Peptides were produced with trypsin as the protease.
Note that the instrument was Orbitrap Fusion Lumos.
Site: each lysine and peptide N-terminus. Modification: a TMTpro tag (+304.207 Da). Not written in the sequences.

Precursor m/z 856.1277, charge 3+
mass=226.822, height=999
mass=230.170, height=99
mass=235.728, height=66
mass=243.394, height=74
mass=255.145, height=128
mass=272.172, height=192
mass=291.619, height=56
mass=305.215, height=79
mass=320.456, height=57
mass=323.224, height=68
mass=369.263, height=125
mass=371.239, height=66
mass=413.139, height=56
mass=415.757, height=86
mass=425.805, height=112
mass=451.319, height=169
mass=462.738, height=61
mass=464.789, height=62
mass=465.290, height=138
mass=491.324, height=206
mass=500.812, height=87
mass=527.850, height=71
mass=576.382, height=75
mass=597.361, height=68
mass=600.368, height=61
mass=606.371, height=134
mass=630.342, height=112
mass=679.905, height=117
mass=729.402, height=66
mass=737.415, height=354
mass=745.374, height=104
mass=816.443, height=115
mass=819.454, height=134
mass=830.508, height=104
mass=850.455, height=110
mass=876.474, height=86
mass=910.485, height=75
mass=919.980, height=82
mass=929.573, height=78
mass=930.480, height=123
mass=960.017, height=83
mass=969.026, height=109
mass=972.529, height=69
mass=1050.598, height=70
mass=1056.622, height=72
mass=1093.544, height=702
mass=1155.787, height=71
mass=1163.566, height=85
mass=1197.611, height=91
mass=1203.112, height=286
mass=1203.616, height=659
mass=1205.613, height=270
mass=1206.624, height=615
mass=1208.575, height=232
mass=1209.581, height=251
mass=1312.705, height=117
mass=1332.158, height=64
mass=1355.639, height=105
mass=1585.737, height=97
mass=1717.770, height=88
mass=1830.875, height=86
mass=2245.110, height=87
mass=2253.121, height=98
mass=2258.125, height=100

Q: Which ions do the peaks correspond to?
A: 1093.54 y9, 737.42 b7(2+), 1209.58 y10 iso1, 1208.58 y10, 491.32 b3(2+), 272.17 y2, 606.37 b5(2+), 255.15 y2-NH3, 369.26 b1(2+), 930.48 y8, 679.91 b6(2+), 816.44 y7, 630.34 y5, 425.81 b2(2+), 850.46 prec-NH3(3+), 969.03 b11(2+), 1355.64 y11, 1585.74 y13, 960.02 b11-H2O(2+), 305.22 intact tag, 910.49 b10-H2O(2+), 597.36 b5-H2O(2+), 371.24 y3, 729.40 y6

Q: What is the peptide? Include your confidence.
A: KLMTEFN(+0.98)YNSVMQVPR
Match confidence: 99%

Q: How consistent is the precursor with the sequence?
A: The calculated m/z is 856.1266, so the error is +1.3 ppm.

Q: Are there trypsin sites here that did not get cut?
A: Count: 1. Location: after K1.

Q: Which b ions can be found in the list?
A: b1, b2, b3, b5, b6, b7 and b11.

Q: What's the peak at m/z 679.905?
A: m/z 679.905 represents b6(2+), namely the first 6 residues (KLMTEF), charge 2+.